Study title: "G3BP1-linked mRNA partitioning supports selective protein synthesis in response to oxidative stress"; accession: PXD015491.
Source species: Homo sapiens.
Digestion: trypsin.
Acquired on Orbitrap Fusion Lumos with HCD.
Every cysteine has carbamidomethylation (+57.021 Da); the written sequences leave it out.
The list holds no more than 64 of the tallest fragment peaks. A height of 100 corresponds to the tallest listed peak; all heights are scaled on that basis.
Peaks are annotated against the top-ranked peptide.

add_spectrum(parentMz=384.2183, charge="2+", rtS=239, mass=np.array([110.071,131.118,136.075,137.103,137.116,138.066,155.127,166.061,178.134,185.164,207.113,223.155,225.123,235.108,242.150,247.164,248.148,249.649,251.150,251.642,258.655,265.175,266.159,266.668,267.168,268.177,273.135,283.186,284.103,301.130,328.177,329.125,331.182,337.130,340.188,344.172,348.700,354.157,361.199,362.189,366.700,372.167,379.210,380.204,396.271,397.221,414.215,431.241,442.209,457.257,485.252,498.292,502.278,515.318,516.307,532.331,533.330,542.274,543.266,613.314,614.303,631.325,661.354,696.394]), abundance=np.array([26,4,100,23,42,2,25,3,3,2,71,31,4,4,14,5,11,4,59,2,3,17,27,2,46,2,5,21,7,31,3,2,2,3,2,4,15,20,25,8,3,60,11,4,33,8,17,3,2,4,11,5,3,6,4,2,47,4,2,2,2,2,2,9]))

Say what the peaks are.
- 155.13: y1 +K[Label:13C(6)15N(2)]
- 396.27: y4 +AGL
- 533.33: y5 +H
- 267.17: y5²⁺
- 696.39: y6 +Y
- 348.70: y6²⁺
- 235.11: b2 +AY
- 372.17: b3 +H
- 613.31: b6 +AGL
- 137.12: y1-H2O
- 516.31: y5-NH3
- 258.66: y5-NH3²⁺
- 340.19: y6-NH3²⁺
- 354.16: b3-H2O
- 207.11: a2
- 344.17: a3
- 242.15: internal AGL
- 273.14: internal YH-CO
- 301.13: internal YH
- 379.21: internal HAGL
- 110.07: immonium H
- 136.08: immonium Y

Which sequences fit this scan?
AYHAGLK[Label:13C(6)15N(2)] (prob. 0.90)

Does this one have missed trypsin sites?
No missed cleavages.

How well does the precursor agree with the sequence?
The expected m/z is 384.2181, making the error +0.4 ppm.

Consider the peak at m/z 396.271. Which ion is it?
m/z 396.271 = y4; the last 4 residues (AGLK), charge 1+.

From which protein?
ATP-dependent DNA helicase Q5 (RECQL5, O94762), residues 288 to 294.